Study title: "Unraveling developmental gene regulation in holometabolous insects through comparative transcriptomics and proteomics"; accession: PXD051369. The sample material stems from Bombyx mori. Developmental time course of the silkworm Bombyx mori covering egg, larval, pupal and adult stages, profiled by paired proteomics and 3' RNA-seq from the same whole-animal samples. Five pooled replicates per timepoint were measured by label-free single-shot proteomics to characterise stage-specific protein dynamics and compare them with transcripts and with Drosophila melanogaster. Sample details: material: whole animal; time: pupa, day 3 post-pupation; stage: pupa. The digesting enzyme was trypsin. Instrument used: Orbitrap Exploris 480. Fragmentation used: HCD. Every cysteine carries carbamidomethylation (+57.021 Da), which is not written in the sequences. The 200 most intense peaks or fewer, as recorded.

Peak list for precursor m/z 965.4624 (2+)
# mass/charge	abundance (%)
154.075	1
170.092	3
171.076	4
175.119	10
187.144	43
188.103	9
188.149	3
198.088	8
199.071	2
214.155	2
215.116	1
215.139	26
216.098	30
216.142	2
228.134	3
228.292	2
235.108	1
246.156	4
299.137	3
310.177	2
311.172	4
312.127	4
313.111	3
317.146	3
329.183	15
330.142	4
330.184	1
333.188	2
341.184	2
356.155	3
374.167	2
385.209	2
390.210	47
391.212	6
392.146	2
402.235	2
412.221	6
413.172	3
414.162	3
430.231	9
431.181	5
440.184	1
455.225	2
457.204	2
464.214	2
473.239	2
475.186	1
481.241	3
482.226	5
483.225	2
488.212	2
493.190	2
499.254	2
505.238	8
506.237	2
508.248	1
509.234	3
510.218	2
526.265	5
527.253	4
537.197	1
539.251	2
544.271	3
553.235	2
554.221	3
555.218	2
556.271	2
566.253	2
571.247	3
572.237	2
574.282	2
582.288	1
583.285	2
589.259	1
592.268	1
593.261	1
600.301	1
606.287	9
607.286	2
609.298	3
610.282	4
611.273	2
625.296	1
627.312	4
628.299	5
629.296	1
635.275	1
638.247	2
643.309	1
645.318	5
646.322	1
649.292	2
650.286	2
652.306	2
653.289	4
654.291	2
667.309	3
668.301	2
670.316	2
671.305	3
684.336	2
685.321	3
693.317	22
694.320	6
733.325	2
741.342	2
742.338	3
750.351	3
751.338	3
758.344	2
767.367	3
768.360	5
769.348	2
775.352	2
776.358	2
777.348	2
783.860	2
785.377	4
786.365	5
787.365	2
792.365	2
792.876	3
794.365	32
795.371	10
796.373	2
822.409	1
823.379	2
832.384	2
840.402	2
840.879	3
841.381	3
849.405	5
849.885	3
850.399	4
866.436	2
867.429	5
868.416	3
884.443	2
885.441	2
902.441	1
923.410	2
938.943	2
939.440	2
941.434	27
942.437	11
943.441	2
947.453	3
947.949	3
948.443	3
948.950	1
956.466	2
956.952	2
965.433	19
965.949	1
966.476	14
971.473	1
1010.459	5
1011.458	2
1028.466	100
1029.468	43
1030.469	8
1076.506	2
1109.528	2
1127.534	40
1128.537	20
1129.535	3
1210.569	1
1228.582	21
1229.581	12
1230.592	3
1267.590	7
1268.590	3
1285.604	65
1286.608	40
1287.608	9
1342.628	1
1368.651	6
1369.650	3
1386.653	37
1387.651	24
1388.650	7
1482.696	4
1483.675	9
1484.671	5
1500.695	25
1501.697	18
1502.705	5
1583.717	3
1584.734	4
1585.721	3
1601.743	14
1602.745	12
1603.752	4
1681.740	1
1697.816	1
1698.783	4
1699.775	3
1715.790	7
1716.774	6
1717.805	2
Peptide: TLNTNTGTVSFTSTDGSAR 0.99
Formula: C78H128N24O33
Precursor mass error: +1.4 ppm
Intensity explained: 78%
Backbone bonds with an ion: 17 of 18
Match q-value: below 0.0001
Precursor neutral mass: 1928.910 Da
Peak assignments: 1028.466 y10+; 1285.604 y13+; 390.210 y4+; 187.144 a2+; 1029.468 y10+ iso1; 1286.608 y13+ iso1; 1127.534 y11+; 1386.653 y14+; 794.365 y8+; 216.098 int. NT; 941.434 y9+; 215.139 b2+; 1500.695 y15+; 1387.651 y14+ iso1; 693.317 y7+; 1228.582 y12+; 1128.537 y11+ iso1; 1501.697 y15+ iso1; 329.183 b3+; 1601.743 y16+; 1229.581 y12+ iso1; 1602.745 y16+ iso1; 942.437 y9+ iso1; 795.371 y8+ iso1; 175.119 y1+; 1483.675 y15-NH3+; 1287.608 y13+ iso2; 430.231 b4+; 606.287 y6+; 188.103 int. NT-CO; 1030.469 y10+ iso2; 505.238 y5+; 198.088 int. NT-H2O; 1388.650 y14+ iso2; 1267.590 y13-H2O+; 1715.790 y17+; 391.212 y4+ iso1; 412.221 b4-H2O+; 1368.651 y14-H2O+; 694.320 y7+ iso1; 628.299 b6-NH3+; 1502.705 y15+ iso2; 645.318 b6+; 1010.459 y10-H2O+; 526.265 b5-H2O+; 786.365 b8-NH3+; 1484.671 y15-NH3+ iso1; 1482.696 y15-H2O+; 246.156 y2+; 627.312 b6-H2O+; 311.172 b3-H2O+; 785.377 b8-H2O+; 1603.752 y16+ iso2; 330.142 int. NTN; 1268.590 y13-H2O+ iso1; 1129.535 y11+ iso2; 544.271 b5+; 317.146 int. TNT; 188.149 a2+ iso1; 685.321 b7-NH3+; 1369.650 y14-H2O+ iso1; 299.137 int. TNT-H2O; 1230.592 y12+ iso2; 742.338 y15-NH3++; 849.885 y17-NH3++; 228.134 int. LN; 333.188 y3+; 943.441 y9+ iso2; 956.952 parent-NH3++; 1109.528 y11-H2O+; 216.142 b2+ iso1; 792.365 y16-H2O++; 956.466 parent-H2O++; 796.373 y8+ iso2; 884.443 b9-H2O+; 488.212 y5-NH3+; 506.237 y5+ iso1; 787.365 b8-NH3+ iso1; 1011.458 y10-H2O+ iso1; 885.441 b9-H2O+ iso1; 607.286 y6+ iso1; 374.167 int. TNTG; 776.358 y8-H2O+; 684.336 b7-H2O+; 402.235 a4+; 646.322 b6+ iso1; 643.309 y13++; 1210.569 y12-H2O+; 971.473 b10-H2O+; 330.184 b3+ iso1; 589.259 y6-NH3+; 235.108 int. SF